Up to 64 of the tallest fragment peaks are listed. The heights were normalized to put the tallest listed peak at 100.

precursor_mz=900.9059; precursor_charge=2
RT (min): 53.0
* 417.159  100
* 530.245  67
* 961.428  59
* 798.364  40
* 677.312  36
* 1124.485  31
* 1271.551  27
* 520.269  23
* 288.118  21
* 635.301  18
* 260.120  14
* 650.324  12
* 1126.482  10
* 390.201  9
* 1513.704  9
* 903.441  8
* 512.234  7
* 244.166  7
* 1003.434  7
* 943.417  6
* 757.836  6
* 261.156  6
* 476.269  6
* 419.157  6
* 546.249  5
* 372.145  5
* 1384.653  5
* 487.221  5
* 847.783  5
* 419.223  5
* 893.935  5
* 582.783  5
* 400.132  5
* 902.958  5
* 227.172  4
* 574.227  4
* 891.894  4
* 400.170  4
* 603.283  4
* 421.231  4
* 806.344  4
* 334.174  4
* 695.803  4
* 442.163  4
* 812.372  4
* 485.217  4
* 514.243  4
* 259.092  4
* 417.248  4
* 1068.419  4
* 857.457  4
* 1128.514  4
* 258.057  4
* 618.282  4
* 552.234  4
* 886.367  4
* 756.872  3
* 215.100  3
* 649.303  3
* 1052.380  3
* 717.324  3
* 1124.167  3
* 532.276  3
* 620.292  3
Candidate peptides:
- [Carbamidomethyl]-TEEIFYYYDTNTGK (0.75)
Measured neutral mass: 1799.797 Da
Fragment matches: int(EE) 259.092, a2 260.120, b2 288.118, int(EIF) 390.201, b3 417.159, y4 419.223, int(YYD) 442.163, b4-H2O 512.234, y5 520.269, b4 530.245, y6-NH3 618.282, y6 635.301, b5 677.312, y7 798.364, p-H2O++ 891.894, y8-H2O 943.417, y8 961.428, b7 1003.434, y9 1124.485, y10 1271.551, y11 1384.653, y12 1513.704

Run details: Taxon: Homo sapiens. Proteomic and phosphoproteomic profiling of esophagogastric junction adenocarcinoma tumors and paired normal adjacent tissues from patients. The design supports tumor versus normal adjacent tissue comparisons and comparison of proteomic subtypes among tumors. Recorded for this sample: material: esophagogastric junction tissue. The proteins underwent trypsin digestion. Acquisition was done on autoflex.